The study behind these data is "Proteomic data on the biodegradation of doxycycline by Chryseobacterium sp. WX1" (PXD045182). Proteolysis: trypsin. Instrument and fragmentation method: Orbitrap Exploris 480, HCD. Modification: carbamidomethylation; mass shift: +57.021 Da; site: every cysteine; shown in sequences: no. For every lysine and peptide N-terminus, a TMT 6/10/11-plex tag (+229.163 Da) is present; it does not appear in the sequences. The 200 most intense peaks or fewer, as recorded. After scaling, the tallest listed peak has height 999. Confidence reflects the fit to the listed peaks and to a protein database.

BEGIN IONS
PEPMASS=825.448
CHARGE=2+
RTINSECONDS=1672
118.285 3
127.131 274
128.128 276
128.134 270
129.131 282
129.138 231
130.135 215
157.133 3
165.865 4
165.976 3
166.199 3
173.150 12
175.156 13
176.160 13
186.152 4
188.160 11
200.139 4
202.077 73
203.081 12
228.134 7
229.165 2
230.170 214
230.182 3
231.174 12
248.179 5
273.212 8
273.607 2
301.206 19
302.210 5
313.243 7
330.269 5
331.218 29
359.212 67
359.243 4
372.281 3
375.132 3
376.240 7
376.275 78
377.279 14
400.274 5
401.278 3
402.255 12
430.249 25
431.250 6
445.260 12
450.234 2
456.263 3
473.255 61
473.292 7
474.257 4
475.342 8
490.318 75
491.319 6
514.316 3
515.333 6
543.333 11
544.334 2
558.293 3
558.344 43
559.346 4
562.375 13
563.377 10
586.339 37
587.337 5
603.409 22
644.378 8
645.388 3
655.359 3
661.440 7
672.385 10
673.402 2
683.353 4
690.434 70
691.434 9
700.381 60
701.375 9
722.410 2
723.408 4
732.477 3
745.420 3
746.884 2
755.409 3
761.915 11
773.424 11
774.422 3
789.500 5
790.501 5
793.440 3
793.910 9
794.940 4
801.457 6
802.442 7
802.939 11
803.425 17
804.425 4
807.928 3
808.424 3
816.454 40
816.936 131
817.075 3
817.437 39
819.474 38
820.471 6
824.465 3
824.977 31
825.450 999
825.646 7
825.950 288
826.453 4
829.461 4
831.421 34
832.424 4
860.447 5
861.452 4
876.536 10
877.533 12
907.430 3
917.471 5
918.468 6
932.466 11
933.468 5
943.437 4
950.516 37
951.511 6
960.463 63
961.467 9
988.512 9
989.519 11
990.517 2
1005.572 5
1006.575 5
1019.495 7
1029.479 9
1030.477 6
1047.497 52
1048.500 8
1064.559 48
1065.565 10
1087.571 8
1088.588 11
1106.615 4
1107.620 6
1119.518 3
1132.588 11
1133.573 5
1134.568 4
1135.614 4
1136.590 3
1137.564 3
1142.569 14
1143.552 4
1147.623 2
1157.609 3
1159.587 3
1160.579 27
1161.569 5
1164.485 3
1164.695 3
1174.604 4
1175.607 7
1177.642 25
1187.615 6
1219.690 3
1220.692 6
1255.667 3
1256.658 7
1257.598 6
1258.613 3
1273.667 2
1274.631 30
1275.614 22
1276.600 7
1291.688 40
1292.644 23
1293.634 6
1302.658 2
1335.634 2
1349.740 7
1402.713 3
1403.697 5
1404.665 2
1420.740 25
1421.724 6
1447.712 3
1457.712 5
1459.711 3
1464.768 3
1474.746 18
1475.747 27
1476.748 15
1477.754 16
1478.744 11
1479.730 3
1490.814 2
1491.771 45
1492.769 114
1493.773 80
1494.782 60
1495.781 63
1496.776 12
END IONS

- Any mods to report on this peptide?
  None to report.

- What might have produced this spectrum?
  ENLNMESINK, probability 0.99

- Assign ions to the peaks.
  p^2+ 825.450, p^2+ isotope 825.950, reporter ion 129.131, reporter ion 128.128, reporter ion 127.131, reporter ion 128.134, reporter ion 129.138, reporter ion 130.135, intact tag 230.170, p-NH3^2+ 816.936, y1 376.275, y2 490.318, y4 690.434, b1 359.212, b6 960.463, b2 473.255, b4 700.381, b7 1047.497, y7 1064.559, a3 558.344, y9 1291.688, p-NH3^2+ isotope 817.437, y5 819.474, b3 586.339, y6 950.516, b5 831.421, b9 1274.631, a1 331.218, b8 1160.579, y8 1177.642, a5 803.425, y1 isotope 377.279, b8-H2O 1142.569, a2 445.260, intact tag isotope 231.174, a6 932.466, a8 1132.588, y7 isotope 1065.565, a4 672.385, y4 isotope 691.434, b7-H2O 1029.479, b6 isotope 961.467, b7 isotope 1048.500, y5-NH3 802.442, a7 1019.495, internal NL 228.134, y2-NH3 473.292, b7-H2O isotope 1030.477, y5 isotope 820.471, b9-NH3 1257.598, y6 isotope 951.511, y2 isotope 491.319, a6 isotope 933.468, b3 isotope 587.337, internal NL-CO 200.139, b2 isotope 474.257, b5 isotope 832.424, b8-NH3 1143.552, a5 isotope 804.425, b6-NH3 943.437, a3 isotope 559.346, p^2+ 2nd isotope 826.453, b4-NH3 683.353, internal NME 375.132, y9-H2O 1273.667, y4-NH3 673.402
Another precursor seems to contribute: AELTESGAVSVK (2+, m/z 824.98): b2 430.249, y2 475.342, b3 543.333, y3 562.375, b4 644.378, y4 661.440, y5 732.477, b5 773.424, y6 789.500, y7 876.536, b7 917.471, b8 988.512, y8 1005.572